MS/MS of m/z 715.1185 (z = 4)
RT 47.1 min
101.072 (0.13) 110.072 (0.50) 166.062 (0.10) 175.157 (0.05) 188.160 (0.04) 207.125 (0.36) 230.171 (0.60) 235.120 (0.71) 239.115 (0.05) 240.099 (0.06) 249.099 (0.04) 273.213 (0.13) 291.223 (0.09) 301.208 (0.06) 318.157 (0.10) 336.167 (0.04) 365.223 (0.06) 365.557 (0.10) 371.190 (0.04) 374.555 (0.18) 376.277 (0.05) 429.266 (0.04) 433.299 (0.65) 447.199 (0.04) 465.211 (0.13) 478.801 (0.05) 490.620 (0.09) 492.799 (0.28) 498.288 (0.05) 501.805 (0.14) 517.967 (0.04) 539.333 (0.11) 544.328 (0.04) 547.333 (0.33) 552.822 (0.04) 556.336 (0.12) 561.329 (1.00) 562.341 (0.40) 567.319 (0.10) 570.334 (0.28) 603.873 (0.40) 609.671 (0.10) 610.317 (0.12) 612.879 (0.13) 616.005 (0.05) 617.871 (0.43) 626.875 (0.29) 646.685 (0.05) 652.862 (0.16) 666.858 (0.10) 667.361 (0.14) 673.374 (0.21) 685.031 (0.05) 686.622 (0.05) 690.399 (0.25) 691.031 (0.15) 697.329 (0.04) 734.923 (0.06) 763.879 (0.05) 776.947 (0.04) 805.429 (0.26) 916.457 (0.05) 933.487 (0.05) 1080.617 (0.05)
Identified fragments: [(101.072, "Imm-Q"), (110.072, "Imm-H"), (207.125, "internal PH-CO"), (230.171, "whole tag"), (235.120, "internal PH"), (239.115, "internal HT"), (273.213, "a1"), (301.208, "b1"), (318.157, "internal PHT-H2O"), (336.167, "internal PHT"), (376.277, "y1"), (429.266, "b3"), (433.299, "y2"), (465.211, "internal PHTE"), (492.799, "b6-H3PO4^2+"), (498.288, "b4-H3PO4"), (544.328, "y3-H2O"), (561.329, "b7-H3PO4^2+"), (562.341, "y3"), (610.317, "b7^2+"), (617.871, "b8-H3PO4^2+"), (666.858, "b8^2+"), (667.361, "b8^2+ 13C"), (673.374, "y4-NH3"), (690.399, "y4"), (734.923, "b10-H3PO4^2+"), (805.429, "y5"), (916.457, "y6-NH3"), (933.487, "y6")]
Matches: {"(tmt)-AAGS(ph)K(tmt)EHIPHTEQQDQEGK(tmt)": "99%"}
Modified residues: a TMT 6/10/11-plex tag on the N-terminus, phosphorylation on S4, a TMT 6/10/11-plex tag on K5 and a TMT 6/10/11-plex tag on K19
Molecular formula: C110[13C]12H197N31[15N]3O42P
Monoisotopic mass: 2856.4376 Da
Precursor error: +2.6 ppm
Share of listed intensity explained: 65%
Bond coverage: 10 of 18
Source protein: SPARC-like protein 1 (Sparcl1, P70663)
Protein's organism: Mus musculus

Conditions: Biological source: Mus musculus. Sample details: method: TMT labelled, phosphopeptide enrichment, LC-MS/MS. The peptides result from digestion with trypsin. Fragmentation by HCD.